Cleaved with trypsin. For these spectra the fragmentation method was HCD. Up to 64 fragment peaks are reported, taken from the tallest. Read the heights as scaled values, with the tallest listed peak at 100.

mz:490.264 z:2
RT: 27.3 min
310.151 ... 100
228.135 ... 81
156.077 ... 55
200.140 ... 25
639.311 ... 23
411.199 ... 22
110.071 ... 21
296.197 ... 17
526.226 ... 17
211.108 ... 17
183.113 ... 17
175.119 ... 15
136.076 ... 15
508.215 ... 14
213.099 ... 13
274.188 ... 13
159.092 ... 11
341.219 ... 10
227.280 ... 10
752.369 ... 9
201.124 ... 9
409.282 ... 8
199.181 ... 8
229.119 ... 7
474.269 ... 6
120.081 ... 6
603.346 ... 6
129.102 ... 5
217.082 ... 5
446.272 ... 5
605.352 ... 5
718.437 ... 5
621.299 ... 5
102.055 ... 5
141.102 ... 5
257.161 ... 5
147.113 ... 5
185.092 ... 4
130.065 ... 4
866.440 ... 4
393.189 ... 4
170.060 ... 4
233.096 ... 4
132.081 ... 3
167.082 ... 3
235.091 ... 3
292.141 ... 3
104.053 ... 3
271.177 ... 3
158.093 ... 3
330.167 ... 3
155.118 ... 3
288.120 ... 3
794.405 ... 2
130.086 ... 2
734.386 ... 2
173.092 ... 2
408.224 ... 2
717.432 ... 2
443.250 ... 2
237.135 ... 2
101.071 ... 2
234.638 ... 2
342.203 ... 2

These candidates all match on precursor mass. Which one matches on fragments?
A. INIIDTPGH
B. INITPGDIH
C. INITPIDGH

INIIDTPGH, listed as A.

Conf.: very strong, 99%
Fragment assignments:
- H immonium, 110.071
- y_1, 156.077
- a_2, 200.140
- int ID-28, 201.124
- b_2-17, 211.108
- y_2, 213.099
- int DT, 217.082
- b_2, 228.135
- int ID, 229.119
- y_3-18, 292.141
- y_3, 310.151
- int IDT, 330.167
- b_3, 341.219
- int IID, 342.203
- y_4-18, 393.189
- y_4, 411.199
- int IIDT, 443.250
- y_5-18, 508.215
- y_5, 526.226
- y_6-18, 621.299
- y_6, 639.311
- y_7-18, 734.386
- y_8, 866.440